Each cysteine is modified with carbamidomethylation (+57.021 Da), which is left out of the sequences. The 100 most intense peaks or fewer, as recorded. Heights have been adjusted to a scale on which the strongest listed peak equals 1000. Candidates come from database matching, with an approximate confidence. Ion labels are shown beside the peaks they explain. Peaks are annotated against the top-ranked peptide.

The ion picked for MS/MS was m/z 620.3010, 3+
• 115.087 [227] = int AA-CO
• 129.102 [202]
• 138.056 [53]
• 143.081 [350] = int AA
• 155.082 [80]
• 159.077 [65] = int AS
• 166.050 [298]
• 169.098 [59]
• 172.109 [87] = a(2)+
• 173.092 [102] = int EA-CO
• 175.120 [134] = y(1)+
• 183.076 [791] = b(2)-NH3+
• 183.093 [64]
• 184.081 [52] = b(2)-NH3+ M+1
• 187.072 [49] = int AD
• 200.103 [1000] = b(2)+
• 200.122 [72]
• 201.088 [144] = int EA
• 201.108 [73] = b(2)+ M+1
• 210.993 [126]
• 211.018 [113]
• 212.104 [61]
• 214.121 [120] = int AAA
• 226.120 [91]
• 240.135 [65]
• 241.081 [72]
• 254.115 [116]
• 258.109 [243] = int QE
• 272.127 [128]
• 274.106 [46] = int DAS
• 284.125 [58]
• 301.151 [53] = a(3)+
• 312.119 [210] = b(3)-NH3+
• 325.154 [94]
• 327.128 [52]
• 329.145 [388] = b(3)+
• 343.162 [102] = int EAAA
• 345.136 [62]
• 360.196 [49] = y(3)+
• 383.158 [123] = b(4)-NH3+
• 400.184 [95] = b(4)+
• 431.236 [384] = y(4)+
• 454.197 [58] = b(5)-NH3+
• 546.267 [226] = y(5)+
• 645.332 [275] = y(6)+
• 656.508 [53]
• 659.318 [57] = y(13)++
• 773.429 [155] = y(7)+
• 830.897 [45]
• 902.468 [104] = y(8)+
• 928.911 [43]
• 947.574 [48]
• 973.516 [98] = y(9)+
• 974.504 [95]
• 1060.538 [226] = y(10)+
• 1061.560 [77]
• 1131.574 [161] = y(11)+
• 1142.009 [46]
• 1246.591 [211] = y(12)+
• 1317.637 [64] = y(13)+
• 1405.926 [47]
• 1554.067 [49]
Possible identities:
1. AQEAAAADASAEKVDAANR (prob. 99%)
Modifications: none
Formula: C74H123N25O31
Theoretical neutral mass: 1857.8817 Da
Matched intensity: 73%
Cleavages seen: 15 of 18
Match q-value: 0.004
Source protein: Potassium binding protein Kbp (lysM, Q0KCT9)
Residues: 23-41
Residues whose order the peaks leave open: A1-Q2, A17-N18

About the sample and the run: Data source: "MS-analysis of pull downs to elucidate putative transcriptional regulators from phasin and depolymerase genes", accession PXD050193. The sample analysed here came from Cupriavidus necator H16. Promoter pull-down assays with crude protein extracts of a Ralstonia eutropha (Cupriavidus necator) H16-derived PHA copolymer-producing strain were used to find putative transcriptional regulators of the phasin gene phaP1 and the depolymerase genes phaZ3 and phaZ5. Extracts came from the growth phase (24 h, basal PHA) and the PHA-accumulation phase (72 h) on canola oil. The protein sample was treated with trypsin for digestion. Instrument used: Q Exactive HF. Where isotope peaks gave a fragment's charge, it was converted to its singly charged m/z.